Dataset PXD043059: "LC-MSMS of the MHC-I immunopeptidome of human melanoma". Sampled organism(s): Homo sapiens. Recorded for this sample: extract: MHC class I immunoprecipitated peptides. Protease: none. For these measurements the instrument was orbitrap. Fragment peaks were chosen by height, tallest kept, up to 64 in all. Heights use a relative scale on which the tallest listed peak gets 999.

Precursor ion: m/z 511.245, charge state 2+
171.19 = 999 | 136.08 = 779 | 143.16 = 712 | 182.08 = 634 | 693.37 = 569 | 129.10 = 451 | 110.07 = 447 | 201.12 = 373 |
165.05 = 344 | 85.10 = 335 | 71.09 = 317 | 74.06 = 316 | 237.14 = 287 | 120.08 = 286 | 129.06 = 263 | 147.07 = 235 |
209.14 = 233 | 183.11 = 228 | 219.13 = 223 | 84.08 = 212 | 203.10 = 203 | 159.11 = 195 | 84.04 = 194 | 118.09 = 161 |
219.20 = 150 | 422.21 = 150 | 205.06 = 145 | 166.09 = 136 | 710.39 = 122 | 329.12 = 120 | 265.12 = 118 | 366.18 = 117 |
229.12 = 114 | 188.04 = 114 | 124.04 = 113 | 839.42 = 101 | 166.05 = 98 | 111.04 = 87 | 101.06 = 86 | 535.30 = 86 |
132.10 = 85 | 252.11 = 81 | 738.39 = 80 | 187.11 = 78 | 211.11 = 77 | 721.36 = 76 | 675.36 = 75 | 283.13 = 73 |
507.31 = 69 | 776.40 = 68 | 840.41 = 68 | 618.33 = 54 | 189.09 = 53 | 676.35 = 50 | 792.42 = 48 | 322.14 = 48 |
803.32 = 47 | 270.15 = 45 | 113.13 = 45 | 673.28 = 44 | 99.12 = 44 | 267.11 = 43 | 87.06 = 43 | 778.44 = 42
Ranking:
1. HVGQLTGM[+15.9949]Y	99%
PTMs: oxidation on M8; Elemental formula: C44H68N12O14S; Theoretical neutral mass: 1020.4699 Da; Matched intensity: 35%; Bond coverage: 5 of 8; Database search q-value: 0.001; Taxon: Homo sapiens; Neutral mass: 1020.475 Da
What each peak is: 136.08 Y immonium | 182.08 y1 | 693.37 b7 | 110.07 H immonium | 74.06 T immonium | 237.14 b2 | 209.14 a2 | 84.04 Q-NH3 immonium | 422.21 b4 | 329.12 y2 | 265.12 y2-CH4SO | 535.30 b5 | 675.36 b7-H2O | 507.31 a5 | 840.41 b8 | 618.33 b6-H2O | 676.35 b7-NH3 | 322.14 y3-CH4SO